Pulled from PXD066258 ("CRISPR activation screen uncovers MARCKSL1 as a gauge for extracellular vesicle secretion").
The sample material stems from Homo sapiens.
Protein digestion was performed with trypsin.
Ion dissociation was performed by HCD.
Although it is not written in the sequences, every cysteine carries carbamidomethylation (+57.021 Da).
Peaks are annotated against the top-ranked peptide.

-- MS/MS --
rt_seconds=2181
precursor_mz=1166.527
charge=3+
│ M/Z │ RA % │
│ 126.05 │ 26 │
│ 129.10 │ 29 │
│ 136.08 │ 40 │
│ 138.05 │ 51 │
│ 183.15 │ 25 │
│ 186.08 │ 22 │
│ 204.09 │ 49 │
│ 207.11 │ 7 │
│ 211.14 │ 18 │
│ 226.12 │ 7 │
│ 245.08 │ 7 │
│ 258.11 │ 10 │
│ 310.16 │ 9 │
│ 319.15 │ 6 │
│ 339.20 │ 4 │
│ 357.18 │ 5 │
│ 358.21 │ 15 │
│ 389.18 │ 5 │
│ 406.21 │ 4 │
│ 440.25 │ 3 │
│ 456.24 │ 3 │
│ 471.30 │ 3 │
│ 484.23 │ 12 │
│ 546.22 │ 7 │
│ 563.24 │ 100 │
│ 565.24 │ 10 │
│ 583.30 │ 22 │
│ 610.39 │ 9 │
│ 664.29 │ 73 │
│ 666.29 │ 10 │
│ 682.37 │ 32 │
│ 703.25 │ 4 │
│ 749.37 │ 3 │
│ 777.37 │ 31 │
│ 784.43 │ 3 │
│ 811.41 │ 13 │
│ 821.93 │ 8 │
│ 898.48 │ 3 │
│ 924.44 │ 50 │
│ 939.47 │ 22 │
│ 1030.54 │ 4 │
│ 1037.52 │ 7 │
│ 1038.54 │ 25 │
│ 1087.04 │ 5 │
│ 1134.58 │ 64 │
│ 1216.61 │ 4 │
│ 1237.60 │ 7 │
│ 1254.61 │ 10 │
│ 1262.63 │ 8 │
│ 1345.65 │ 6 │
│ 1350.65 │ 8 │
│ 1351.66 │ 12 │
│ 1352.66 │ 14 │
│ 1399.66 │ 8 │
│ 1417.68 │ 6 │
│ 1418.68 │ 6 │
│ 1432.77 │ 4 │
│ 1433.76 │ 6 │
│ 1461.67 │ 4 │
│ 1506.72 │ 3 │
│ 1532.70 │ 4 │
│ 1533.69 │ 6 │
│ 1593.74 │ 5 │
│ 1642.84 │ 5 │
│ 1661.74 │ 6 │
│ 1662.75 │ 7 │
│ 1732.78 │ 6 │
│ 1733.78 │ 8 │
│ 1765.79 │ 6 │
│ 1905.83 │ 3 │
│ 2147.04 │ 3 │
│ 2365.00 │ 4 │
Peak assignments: 563.24 (y4), 664.29 (y5), 777.37 (y6), 924.44 (y7), 1037.52 (y8), 1134.58 (y9), 1262.63 (y10), 1506.72 (y12), 1593.74 (y13), 1765.79 (y15), 484.23 (b4), 583.30 (b5), 682.37 (b6), 811.41 (b7), 406.21 (b7²⁺), 939.47 (b8), 1038.54 (b9), 1254.61 (b11), 1417.68 (b12), 1532.70 (b13), 1661.74 (b14), 1732.78 (b15), 546.22 (y4-NH3), 319.15 (b3-H2O), 1399.66 (b12-H2O), 456.24 (a4), 183.15 (PI-CO internal), 211.14 (PI internal), 226.12 (QP internal), 245.08 (DE internal), 258.11 (EQ internal), 339.20 (QPI internal), 357.18 (VEQ internal), 358.21 (PIF internal), 471.30 (PIFL internal), 136.08 (imm Y), 1418.68 (b12 isotope), 1662.75 (b14 isotope), 1733.78 (b15 isotope)
Suggested sequence: HAQFVVEQVESYDEAGDSDEQPIFLTPCMR
Posterior probability: 99%
Formula: C151H225N39O53S2 | Protein: DNA (cytosine-5)-methyltransferase 1 (DNMT1, P26358) | Position in protein: 553-582 | Neutral mass: 3496.559 Da